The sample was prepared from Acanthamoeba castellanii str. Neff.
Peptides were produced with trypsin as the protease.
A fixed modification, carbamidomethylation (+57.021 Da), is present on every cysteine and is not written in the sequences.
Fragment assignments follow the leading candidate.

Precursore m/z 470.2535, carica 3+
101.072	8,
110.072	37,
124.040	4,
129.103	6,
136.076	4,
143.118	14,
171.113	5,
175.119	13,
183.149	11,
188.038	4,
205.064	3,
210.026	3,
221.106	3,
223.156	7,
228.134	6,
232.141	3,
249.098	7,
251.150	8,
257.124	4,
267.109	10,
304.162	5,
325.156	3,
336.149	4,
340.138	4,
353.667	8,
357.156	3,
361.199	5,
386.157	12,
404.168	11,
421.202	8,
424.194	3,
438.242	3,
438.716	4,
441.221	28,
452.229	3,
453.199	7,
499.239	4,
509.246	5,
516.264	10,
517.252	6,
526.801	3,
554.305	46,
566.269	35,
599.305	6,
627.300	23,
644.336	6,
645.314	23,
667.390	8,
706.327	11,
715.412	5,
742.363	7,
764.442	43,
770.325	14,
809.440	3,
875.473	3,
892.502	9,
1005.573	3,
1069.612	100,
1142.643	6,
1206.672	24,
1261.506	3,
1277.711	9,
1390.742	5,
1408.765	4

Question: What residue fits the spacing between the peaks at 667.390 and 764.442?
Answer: The spacing comes out at 97.052. That corresponds to proline (P), residue mass 97.053.

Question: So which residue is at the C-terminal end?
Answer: That is arginine (R).

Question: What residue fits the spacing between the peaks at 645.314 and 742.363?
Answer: Taking the difference yields 97.049, in agreement with proline (P), residue mass 97.053.

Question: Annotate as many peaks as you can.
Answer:
  554.305 y4
  764.442 y6
  110.072 imm H
  441.221 y3
  627.300 b5-H2O
  645.314 b5
  175.119 y1
  386.157 b3-H2O
  404.168 b3
  267.109 b2
  892.502 y7
  667.390 y5
  101.072 imm Q
  251.150 internal HI
  223.156 internal HI-CO
  249.098 b2-H2O
  742.363 b6
  1142.643 y9
  517.252 b4
  304.162 y2
  499.239 b4-H2O
  438.242 y7-NH3++
  875.473 y7-NH3
  424.194 y3-NH3

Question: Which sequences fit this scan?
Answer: EHHIQPIIHER (99%)